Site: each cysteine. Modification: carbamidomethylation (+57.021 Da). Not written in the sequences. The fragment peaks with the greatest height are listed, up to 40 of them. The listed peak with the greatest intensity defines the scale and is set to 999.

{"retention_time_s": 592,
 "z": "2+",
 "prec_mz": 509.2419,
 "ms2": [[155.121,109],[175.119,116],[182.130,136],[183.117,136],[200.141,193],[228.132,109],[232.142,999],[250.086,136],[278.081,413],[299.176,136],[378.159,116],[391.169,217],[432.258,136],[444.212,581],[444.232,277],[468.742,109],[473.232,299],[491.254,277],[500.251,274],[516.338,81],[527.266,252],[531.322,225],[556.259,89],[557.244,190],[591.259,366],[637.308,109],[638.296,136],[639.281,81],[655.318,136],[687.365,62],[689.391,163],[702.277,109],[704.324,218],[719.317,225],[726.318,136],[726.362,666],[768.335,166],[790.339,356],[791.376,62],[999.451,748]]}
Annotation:
175.119 y1
232.142 y2
444.212 y4
591.259 y5
719.317 y6
790.339 y7
228.132 b2
299.176 b3
527.266 y5-CH4SO
655.318 y6-CH4SO
702.277 y6-NH3
726.362 y7-CH4SO
556.259 b5-H2O
557.244 b5-NH3
768.335 b7-H2O
200.141 a2
500.251 precursor-H2O(2+)
Proposed peptide: QVAQM[Oxidation]PDGR (confidence 99%)
Modifications: oxidation on M5
Chemical formula: C40H68N14O15S
Precursor error: -1.7 ppm
Intensity explained: 53%
Neutral mass: 1016.469 Da
Stretches of unproven order: Q1-V2, P6-D7

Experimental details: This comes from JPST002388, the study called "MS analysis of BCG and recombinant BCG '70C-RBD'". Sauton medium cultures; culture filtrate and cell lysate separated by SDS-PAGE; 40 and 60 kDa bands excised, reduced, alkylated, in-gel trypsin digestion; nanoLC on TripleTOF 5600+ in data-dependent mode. Protease for the digest: trypsin. Measurements were performed with TripleTOF 5600 as the instrument.